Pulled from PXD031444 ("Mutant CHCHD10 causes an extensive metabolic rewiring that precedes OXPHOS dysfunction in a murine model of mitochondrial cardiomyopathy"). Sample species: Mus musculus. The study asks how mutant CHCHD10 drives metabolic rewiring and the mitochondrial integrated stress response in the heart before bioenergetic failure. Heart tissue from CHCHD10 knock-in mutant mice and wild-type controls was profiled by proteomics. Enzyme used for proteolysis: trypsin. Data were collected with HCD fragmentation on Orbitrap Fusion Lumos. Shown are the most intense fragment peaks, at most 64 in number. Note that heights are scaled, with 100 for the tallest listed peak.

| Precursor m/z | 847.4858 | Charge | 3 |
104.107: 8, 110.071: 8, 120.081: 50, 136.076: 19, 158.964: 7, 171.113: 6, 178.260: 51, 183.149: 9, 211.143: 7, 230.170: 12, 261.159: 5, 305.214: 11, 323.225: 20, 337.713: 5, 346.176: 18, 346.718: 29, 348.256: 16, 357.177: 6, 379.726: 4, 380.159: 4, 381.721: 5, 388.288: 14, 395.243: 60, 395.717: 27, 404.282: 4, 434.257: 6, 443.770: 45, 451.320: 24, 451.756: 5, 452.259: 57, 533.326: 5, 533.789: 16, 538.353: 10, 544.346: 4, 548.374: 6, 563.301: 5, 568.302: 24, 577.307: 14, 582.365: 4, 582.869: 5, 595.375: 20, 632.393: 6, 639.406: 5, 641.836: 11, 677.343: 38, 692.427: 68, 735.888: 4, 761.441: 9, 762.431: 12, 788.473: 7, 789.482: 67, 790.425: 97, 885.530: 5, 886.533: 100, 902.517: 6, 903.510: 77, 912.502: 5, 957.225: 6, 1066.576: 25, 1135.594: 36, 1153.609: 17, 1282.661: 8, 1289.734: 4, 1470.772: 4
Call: (+304.21)-EENIIYSFLGLAPPPGSK(+304.21), probability 0.90
PTMs: a TMTpro tag on the N-terminus and a TMTpro tag on K18; Molecular formula: C106[13C]14H188N22[15N]4O33; Error: +6.8 ppm; Explained intensity: 67%; Backbone bonds with an ion: 14 of 17; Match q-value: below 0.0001; Organism: Mus musculus; Neutral mass: 2539.436 Da
Ions assigned: [(451.32, "y1"), (538.35, "y2"), (595.38, "y3"), (692.43, "y4"), (346.72, "y4++"), (789.48, "y5"), (395.24, "y5++"), (886.53, "y6"), (443.77, "y6++"), (434.26, "b1"), (563.30, "b2"), (677.34, "b3"), (790.43, "b4"), (903.51, "b5"), (1066.58, "b6"), (1153.61, "b7"), (1470.77, "b10"), (337.71, "y4-H2O++"), (1135.59, "b7-H2O"), (1282.66, "b8-H2O"), (762.43, "a4"), (171.11, "int(LG)"), (261.16, "int(FL)"), (357.18, "int(ENI)"), (120.08, "immonium F"), (136.08, "immonium Y"), (305.21, "whole tag")]